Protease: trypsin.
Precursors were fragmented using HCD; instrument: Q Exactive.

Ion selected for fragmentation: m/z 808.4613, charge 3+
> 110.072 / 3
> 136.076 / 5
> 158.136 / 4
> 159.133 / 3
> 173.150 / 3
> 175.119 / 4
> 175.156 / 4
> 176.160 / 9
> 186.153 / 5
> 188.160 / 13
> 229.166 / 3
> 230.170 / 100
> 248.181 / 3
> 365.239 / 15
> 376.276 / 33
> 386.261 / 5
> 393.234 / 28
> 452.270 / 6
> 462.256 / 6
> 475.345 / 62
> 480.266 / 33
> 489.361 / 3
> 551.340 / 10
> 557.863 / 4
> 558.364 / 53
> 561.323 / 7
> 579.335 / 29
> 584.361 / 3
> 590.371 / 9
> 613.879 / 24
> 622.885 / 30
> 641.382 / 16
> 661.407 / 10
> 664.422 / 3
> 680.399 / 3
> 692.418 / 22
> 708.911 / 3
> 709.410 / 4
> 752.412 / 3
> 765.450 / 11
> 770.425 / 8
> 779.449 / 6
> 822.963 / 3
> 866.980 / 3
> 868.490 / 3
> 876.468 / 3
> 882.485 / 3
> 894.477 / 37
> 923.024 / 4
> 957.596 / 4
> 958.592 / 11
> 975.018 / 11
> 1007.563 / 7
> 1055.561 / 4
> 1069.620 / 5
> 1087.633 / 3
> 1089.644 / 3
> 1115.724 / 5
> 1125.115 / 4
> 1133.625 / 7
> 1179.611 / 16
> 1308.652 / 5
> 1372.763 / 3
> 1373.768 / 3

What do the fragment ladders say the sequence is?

The precursor is at m/z 808.4613, its charge is 3+, and its neutral mass is 2422.362 Da.

y series, read from the C-terminus, beginning at water plus a proton (19.018):
y1 376.276: +357.258 = K(+229.16)
y2 475.345: +99.069 = V
y3 590.371: +115.026 = D
y4 661.407: +71.036 = A
y6 1115.724: +454.317 = possibly K(+229.16) + P
Gap between the last y ion and the whole peptide (MH+): 1307.65 = residues not identified by this step

b ladder from the N-terminus, baseline proton = 1.007:
b1 393.234: +392.227 = Y with the terminal +229.16
b2 480.266: +87.032 = S
b3 579.335: +99.069 = V
b4 692.418: +113.083 = L/I
b5 779.449: +87.031 = S
b6 894.477: +115.028 = D
b7 1007.563: +113.086 = L/I
b9 1179.611: +172.048 = possibly D + G
b10 1308.652: +129.041 = E

Partial sequence: (+229.16)-YSVLSDL[172.048 Da]E[454.317 Da]ADVK(+229.16). L = Leu or Ile.

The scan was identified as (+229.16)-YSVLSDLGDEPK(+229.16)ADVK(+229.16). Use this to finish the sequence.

GD weighs 172.048, for the gap of 172.048.
PK(+229.16) weighs 454.311, for the gap of 454.317.
Calculated mass 2422.356 Da; observed 2422.362 Da.

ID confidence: 99%
Assignments: 136.076: Y immonium, 230.170: tag ion, 365.239: a1, 376.276: y1, 393.234: b1, 452.270: a2, 462.256: b2-H2O, 475.345: y2, 480.266: b2, 551.340: a3, 558.364: y6^2, 561.323: b3-H2O, 579.335: b3, 584.361: internal-EPK(+229.16), 590.371: y3, 613.879: y7-H2O^2, 622.885: y7^2, 641.382: internal-PK(+229.16)AD, 661.407: y4, 664.422: a4, 680.399: y8^2, 692.418: b4, 708.911: y9^2, 709.410: y9^2 isotope, 765.450: y10^2, 779.449: b5, 822.963: y11^2, 876.468: b6-H2O, 894.477: b6, 923.024: y13^2, 975.018: b14^2, 1007.563: b7, 1115.724: y6, 1179.611: b9, 1308.652: b10